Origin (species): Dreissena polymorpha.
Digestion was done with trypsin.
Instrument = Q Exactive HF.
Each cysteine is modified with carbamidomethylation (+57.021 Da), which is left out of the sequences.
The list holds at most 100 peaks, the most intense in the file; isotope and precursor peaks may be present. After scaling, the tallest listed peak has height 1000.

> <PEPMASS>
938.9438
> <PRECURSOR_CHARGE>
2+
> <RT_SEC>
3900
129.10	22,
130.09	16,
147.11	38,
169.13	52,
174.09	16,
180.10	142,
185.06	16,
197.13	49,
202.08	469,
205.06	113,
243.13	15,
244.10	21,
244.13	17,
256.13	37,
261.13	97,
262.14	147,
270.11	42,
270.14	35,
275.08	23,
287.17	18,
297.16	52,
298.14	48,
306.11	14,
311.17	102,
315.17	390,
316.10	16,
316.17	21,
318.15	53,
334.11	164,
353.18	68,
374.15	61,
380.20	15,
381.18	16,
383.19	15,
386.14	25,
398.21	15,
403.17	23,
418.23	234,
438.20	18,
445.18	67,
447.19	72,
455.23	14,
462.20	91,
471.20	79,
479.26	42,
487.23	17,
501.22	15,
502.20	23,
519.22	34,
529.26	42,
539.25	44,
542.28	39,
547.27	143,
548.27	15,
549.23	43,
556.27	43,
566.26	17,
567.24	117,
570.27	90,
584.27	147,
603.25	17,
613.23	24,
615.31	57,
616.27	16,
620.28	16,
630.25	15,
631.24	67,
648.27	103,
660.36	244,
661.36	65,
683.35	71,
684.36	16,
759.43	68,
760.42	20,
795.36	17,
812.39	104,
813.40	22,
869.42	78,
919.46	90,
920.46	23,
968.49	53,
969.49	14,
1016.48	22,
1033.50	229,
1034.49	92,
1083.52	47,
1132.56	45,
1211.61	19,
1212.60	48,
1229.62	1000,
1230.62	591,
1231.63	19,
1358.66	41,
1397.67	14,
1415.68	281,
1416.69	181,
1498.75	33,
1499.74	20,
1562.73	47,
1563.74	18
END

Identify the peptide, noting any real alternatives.
- SNLM(+15.99)GEPVNCVLEGVDK - 99%

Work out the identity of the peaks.
y1 147.11 | y2 262.14 | y4 418.23 | y5 547.27 | y6 660.36 | y7 759.43 | y8 919.46 | y9 1033.50 | y10 1132.56 | y11 1229.62 | y11++ 615.31 | y12 1358.66 | y13 1415.68 | y14 1562.73 | b2 202.08 | b3 315.17 | b4 462.20 | b5 519.22 | b6 648.27 | y1-H2O 129.10 | y1-NH3 130.09 | y2-H2O 244.13 | y5-H2O 529.26 | y9-NH3 1016.48 | y11-H2O 1211.61 | y11-NH3 1212.60 | y13-H2O 1397.67 | b2-NH3 185.06 | b3-H2O 297.16 | b3-NH3 298.14 | b4-NH3 445.18 | b5-CH4SO 455.23 | b5-NH3 502.20 | b6-CH4SO 584.27 | b6-H2O 630.25 | b6-NH3 631.24 | a2 174.09 | a3 287.17 | PV-CO internal 169.13 | PV internal 197.13 | M(+15.99)G internal 205.06 | LE internal 243.13 | LM(+15.99) internal 261.13 | NC internal 275.08 | PVN internal 311.17 | M(+15.99)GE-H2O internal 316.10 | LM(+15.99)G internal 318.15 | M(+15.99)GE internal 334.11 | VNC internal 374.15 | GEPV internal 383.19 | LM(+15.99)GE internal 447.19 | PVNC internal 471.20 | NCVL internal 487.23 | PVNCV internal 570.27 | PVNCVL internal 683.35 | b3 isotope 316.17 | y5 isotope 548.27 | y6 isotope 661.36 | PVNCVL internal isotope 684.36 | y7 isotope 760.42 | y8 isotope 920.46 | y9 isotope 1034.49 | y11 isotope 1230.62 | y13 isotope 1416.69 | y14 isotope 1563.74

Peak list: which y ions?
y1, y2, y4, y5, y6, y7, y8, y9, y10, y11, y12, y13 and y14.

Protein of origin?
Alpha-2-macroglobulin domain-containing protein (DPMN_187017, A0A9D4DPQ8), residues 600 to 616.

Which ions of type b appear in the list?
b2, b3, b4, b5 and b6.

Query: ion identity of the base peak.
m/z 1229.62 is assigned as y11, that is, the last 11 residues (PVNCVLEGVDK), charge 1+.